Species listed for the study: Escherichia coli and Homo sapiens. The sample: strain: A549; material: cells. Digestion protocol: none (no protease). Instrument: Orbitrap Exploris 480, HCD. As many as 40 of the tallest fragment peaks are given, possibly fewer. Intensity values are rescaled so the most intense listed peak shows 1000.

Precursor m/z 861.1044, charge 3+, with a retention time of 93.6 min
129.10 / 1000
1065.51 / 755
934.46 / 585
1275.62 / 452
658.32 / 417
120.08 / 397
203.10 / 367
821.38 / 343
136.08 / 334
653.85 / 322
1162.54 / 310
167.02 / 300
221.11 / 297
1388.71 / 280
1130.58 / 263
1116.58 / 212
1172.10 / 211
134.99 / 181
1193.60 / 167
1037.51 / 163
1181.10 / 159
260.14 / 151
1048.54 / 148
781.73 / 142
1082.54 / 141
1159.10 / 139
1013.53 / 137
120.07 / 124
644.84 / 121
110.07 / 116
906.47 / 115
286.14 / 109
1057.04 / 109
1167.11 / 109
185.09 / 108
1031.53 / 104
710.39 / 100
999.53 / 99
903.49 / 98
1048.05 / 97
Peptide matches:
1. GRDLTDYLMKILTERGYSFTTT (firm, 99%)
Mass error: +0.8 ppm
Matched intensity: 72%
Neutral mass: 2580.291 Da
Stretches of unproven order: G1-D6, T13-R15, G16-Y17
Peak assignments:
- y1, 120.07
- Imm-F, 120.08
- Imm-Y, 136.08
- y2-H2O, 203.10
- y2, 221.11
- MK internal, 260.14
- b11-H2O 2+, 644.84
- b11 2+, 653.85
- b6, 658.32
- b12 2+, 710.39
- b7, 821.38
- b15 2+, 903.49
- a8, 906.47
- b8, 934.46
- b17 2+, 1013.53
- a9, 1037.51
- b18-H2O 2+, 1048.05
- b18-NH3 2+, 1048.54
- b18 2+, 1057.04
- b9, 1065.51
- b19 2+, 1130.58
- y10, 1162.54
- b20-H2O 2+, 1172.10
- b20 2+, 1181.10
- b10, 1193.60
- y11, 1275.62
- y12, 1388.71